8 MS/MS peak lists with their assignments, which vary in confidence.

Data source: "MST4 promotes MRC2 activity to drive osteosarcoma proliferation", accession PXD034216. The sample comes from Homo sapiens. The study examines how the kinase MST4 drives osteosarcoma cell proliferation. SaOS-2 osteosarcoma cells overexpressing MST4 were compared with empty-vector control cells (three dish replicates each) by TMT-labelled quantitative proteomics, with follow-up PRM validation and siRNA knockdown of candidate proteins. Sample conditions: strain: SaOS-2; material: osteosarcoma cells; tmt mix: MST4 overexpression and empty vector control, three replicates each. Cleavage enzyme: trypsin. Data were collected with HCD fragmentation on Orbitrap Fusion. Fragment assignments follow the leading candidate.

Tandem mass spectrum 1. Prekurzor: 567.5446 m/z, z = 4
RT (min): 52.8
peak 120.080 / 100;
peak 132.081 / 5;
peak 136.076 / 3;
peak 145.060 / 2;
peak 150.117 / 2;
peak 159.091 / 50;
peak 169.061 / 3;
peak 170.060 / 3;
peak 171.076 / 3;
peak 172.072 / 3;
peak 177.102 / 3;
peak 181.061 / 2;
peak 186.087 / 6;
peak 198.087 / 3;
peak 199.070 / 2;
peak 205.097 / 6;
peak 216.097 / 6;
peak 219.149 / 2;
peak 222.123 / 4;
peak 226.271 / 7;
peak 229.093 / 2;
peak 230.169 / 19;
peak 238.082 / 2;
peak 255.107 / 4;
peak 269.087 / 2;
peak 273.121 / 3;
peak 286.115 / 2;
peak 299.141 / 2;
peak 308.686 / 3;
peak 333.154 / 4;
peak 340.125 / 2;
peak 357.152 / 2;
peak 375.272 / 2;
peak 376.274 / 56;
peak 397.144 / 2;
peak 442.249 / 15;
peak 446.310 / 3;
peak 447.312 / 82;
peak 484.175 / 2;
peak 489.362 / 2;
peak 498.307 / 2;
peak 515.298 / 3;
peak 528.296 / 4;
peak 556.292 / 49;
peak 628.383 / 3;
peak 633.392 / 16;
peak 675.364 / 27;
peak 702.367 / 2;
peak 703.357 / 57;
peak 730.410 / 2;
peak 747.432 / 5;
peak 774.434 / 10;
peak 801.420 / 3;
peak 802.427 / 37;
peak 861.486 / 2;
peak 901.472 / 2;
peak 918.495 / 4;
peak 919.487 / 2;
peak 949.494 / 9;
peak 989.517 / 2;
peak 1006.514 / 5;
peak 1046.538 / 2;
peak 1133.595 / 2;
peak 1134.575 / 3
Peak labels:
376.27: y1
447.31: y2
633.39: y3
747.43: y4
918.50: y6
1133.60: y9
442.25: b2
556.29: b3
703.36: b4
802.43: b5
949.49: b6
1006.51: b7
1134.58: b8
308.69: y3-NH3^2
730.41: y4-NH3
901.47: y6-NH3
528.30: a3
675.36: a4
774.43: a5
145.06: int SG
172.07: int GN
177.10: int FG-CO
186.09: int GQ
198.09: int QS-H2O
205.10: int FG
216.10: int QS
229.09: int NN
255.11: int GQS-H2O
273.12: int GQS
286.12: int GNN
333.15: int FGQ
357.15: int AGNN
120.08: imm F
159.09: imm W
230.17: tag ion
Leading candidate: (tmt)-PDNFVFGQSGAGNNWAK(tmt) (99%)

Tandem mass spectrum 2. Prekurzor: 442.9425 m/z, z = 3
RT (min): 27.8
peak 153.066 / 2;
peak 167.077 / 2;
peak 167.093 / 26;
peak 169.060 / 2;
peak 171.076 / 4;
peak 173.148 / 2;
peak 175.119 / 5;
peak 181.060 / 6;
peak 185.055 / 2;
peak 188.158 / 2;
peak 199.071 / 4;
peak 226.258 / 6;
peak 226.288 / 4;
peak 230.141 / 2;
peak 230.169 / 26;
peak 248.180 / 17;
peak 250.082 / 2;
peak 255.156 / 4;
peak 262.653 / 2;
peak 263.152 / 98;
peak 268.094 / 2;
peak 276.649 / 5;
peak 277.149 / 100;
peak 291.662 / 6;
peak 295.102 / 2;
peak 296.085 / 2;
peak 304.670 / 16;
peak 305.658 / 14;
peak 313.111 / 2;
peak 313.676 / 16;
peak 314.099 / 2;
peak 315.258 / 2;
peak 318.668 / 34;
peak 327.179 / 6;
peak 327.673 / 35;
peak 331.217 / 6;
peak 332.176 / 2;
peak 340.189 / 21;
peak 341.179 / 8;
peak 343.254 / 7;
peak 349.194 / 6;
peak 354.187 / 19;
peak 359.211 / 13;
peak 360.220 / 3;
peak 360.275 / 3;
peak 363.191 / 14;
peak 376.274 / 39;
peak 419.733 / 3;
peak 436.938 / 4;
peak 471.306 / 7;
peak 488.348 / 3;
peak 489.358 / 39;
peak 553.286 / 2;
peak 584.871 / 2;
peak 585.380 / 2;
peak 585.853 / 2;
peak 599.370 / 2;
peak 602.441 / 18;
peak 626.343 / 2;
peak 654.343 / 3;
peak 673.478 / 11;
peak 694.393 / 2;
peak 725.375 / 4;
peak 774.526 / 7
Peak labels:
376.27: y1
489.36: y2
602.44: y3
673.48: y4
774.53: y5
359.21: b1
553.29: b2
277.15: b2^2
654.34: b3
327.67: b3^2
725.38: b4
363.19: b4^2
419.73: b5^2
318.67: b3-H2O^2
354.19: b4-H2O^2
331.22: a1
626.34: a3
436.94: p-H2O^3
230.17: tag ion
Leading candidate: (tmt)-EH(cam)TALLK(tmt) (75%)

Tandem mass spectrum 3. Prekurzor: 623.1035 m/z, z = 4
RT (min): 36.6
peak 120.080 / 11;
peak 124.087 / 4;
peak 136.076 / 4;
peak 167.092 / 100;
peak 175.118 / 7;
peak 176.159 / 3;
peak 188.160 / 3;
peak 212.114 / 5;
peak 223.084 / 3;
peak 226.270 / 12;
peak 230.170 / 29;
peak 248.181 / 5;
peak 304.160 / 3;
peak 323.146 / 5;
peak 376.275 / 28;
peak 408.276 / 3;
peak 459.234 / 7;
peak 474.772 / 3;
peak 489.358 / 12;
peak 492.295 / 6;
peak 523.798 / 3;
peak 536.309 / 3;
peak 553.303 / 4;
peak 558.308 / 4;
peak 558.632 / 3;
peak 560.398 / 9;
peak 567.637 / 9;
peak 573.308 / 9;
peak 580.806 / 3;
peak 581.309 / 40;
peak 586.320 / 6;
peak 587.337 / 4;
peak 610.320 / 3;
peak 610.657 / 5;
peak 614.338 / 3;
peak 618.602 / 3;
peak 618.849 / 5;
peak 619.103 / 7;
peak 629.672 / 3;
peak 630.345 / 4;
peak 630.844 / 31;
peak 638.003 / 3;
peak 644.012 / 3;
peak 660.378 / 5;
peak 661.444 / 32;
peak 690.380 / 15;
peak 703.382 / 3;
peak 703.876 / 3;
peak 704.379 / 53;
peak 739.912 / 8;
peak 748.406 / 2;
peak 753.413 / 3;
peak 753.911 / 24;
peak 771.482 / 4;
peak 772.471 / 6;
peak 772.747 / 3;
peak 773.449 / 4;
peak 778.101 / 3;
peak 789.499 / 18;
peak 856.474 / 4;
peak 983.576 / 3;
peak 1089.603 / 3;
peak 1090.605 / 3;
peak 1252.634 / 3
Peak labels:
376.28: y1
489.36: y2
560.40: y3
661.44: y4
789.50: y5
983.58: y6
492.30: y6^2
459.23: b2
523.80: b5^2
581.31: b6^2
630.84: b7^2
704.38: b8^2
753.91: b9^2
567.64: b10^3
610.32: b11^3
644.01: b12^3
771.48: y5-H2O
772.47: y5-NH3
618.60: p-H2O^4
618.85: p-NH3^4
323.15: int H(cam)Q
703.38: int DTK(tmt)E
120.08: imm F
230.17: tag ion
610.66: b11^3+i
619.10: p-NH3^4+i
Leading candidate: (tmt)-NDTK(tmt)EDVFVH(cam)QTAIK(tmt) (90%)

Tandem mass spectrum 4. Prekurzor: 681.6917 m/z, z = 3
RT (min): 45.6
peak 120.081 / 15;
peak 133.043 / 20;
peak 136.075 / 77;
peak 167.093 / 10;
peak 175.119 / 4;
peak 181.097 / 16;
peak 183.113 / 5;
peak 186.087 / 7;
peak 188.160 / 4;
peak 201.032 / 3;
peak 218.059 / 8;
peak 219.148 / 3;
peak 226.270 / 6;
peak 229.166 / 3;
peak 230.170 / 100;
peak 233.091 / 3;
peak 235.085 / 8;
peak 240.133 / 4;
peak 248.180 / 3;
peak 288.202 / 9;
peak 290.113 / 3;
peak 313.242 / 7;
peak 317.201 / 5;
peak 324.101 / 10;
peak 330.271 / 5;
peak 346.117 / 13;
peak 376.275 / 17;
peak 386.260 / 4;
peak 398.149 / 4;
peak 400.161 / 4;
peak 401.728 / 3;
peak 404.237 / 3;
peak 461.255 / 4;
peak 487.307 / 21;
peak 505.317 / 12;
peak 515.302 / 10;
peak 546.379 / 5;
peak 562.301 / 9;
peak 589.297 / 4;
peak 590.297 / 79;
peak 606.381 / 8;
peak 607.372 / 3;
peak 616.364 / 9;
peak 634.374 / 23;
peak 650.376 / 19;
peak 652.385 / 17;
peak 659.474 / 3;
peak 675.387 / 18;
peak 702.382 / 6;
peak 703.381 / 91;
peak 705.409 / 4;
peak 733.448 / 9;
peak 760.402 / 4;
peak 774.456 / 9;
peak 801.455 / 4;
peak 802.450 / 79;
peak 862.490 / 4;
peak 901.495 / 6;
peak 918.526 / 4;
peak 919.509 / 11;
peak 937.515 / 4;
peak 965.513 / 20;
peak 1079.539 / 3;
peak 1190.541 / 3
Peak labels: none made
Leading candidate: no confident match

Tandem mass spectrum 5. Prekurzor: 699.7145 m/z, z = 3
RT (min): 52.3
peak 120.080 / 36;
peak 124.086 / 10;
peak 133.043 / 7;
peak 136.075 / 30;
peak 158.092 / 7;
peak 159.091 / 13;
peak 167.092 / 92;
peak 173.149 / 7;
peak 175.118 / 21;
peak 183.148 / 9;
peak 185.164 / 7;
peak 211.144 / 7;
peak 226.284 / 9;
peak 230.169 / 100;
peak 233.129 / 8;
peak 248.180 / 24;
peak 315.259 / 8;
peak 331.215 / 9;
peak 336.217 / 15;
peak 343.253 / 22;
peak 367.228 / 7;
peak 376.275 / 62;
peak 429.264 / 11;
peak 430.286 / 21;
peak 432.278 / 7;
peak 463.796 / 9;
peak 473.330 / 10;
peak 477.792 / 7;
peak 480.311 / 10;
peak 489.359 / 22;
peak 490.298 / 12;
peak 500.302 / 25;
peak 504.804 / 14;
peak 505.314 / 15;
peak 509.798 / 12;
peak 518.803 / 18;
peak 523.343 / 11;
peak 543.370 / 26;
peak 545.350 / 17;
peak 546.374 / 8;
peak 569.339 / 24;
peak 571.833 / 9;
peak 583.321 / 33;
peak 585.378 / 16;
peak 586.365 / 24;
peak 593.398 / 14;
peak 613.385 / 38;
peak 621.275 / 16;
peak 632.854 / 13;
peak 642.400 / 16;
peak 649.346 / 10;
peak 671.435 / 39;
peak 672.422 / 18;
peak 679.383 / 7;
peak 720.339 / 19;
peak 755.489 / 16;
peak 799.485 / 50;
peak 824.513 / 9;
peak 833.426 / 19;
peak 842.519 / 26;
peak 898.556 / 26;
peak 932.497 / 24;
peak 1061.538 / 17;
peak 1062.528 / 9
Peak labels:
175.12: y1
621.28: y6
720.34: y7
833.43: y8
932.50: y9
1061.54: y10
343.25: b1
585.38: b3
642.40: b4
755.49: b5
842.52: b6
518.80: b7^2
583.32: b8^2
632.85: b9^2
158.09: y1-NH3
824.51: b6-H2O
509.80: b7-H2O^2
315.26: a1
133.04: imm C(cam)
230.17: tag ion
Leading candidate: (tmt)-LIEGLSH(cam)EVIVSAAC(cam)GR (75%)

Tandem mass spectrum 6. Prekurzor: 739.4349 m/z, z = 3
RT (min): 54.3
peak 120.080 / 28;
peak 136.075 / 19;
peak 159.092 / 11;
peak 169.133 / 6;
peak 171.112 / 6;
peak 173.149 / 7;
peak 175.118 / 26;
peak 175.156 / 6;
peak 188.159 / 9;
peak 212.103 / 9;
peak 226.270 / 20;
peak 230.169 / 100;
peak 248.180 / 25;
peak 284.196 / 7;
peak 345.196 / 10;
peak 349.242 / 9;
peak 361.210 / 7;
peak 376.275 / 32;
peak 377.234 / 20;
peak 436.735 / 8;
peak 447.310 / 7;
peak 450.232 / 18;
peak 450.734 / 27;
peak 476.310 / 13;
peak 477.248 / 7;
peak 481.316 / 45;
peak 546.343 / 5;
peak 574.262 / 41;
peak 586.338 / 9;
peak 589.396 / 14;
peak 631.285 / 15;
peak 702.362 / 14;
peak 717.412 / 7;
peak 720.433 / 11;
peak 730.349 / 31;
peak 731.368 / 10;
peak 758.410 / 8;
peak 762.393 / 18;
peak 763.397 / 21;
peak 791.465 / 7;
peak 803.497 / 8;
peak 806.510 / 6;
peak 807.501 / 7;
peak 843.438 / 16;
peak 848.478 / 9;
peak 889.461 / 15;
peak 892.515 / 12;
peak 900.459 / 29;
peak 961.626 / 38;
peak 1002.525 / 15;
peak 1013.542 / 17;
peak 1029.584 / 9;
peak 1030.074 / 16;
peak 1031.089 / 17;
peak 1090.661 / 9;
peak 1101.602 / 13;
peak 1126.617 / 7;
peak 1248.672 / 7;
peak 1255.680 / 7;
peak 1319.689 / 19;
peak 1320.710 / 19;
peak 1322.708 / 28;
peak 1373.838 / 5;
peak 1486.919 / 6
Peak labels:
376.28: y1
961.63: y4
481.32: y4^2
1090.66: y5
1373.84: y8
1486.92: y9
345.20: b1
574.26: b3
631.29: b4
730.35: b5
843.44: b6
900.46: b7
1013.54: b8
1126.62: b9
1255.68: b10
702.36: a5
284.20: int IGL
230.17: tag ion
Leading candidate: (tmt)-DNN(deam)GVIGLLEPMK(tmt)K(tmt) (95%) / (tmt)-DN(deam)NGVIGLLEPMK(tmt)K(tmt) (5%)

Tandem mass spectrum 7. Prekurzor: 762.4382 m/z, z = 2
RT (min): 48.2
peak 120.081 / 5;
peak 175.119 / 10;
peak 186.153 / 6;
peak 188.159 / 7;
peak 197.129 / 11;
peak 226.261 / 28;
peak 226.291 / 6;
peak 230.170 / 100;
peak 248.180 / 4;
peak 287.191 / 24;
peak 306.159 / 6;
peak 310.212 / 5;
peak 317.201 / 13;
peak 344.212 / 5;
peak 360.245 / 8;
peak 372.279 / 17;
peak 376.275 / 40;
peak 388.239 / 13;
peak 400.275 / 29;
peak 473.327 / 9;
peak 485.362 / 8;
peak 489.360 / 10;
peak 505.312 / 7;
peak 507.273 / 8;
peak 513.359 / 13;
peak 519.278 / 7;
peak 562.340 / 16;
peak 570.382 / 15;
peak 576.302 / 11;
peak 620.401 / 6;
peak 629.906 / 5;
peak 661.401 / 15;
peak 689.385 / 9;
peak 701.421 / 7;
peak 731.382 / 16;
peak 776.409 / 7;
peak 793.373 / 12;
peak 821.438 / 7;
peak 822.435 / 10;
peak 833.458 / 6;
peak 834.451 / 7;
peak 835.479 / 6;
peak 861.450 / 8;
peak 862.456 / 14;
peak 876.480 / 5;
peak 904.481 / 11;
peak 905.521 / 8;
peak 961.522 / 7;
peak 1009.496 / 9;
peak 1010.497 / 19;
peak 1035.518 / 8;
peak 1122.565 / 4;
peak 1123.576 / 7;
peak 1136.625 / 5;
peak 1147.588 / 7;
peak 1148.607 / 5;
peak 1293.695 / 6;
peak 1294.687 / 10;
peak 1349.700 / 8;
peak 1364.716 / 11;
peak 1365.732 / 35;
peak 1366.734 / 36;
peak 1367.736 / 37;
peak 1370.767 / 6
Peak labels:
376.28: y1
489.36: y2
620.40: y3
835.48: y5
1136.63: y8
317.20: b1
388.24: b2
519.28: b3
576.30: b4
689.39: b5
776.41: b6
904.48: b7
1035.52: b8
1148.61: b9
360.25: a2
876.48: a7
230.17: tag ion
Leading candidate: (tmt)-SAMGISQMLK(tmt) (99%)

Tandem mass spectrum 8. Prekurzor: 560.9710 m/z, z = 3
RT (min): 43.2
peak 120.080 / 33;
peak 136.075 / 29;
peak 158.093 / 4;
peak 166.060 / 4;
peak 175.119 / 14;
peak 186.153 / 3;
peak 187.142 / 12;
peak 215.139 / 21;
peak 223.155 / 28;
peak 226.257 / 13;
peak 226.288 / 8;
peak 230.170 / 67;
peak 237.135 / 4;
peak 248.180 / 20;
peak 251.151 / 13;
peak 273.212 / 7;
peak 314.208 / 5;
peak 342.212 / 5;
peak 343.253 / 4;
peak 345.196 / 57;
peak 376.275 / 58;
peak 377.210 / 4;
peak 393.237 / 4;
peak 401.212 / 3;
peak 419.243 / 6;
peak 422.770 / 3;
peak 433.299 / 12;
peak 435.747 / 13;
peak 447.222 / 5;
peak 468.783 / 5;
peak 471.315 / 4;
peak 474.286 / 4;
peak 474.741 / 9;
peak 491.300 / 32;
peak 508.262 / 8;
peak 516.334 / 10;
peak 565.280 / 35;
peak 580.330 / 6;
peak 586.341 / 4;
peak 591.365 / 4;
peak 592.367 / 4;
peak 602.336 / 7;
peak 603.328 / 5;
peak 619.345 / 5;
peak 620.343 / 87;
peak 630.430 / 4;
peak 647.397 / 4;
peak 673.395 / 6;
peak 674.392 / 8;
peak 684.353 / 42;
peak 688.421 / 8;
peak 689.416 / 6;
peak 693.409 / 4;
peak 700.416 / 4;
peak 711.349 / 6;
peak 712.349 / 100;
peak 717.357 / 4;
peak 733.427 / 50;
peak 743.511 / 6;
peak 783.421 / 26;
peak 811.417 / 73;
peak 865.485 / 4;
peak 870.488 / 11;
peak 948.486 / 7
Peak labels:
376.28: y1
491.30: y2
620.34: y3
733.43: y4
870.49: y5
435.75: y5^2
345.20: b1
508.26: b2
565.28: b3
712.35: b4
811.42: b5
474.74: b6^2
602.34: y3-H2O
684.35: a4
783.42: a5
223.16: int HI-CO
237.14: int VH
251.15: int HI
120.08: imm F
136.08: imm Y
230.17: tag ion
Leading candidate: (tmt)-N(deam)YGFVHIEDK(tmt) (99%)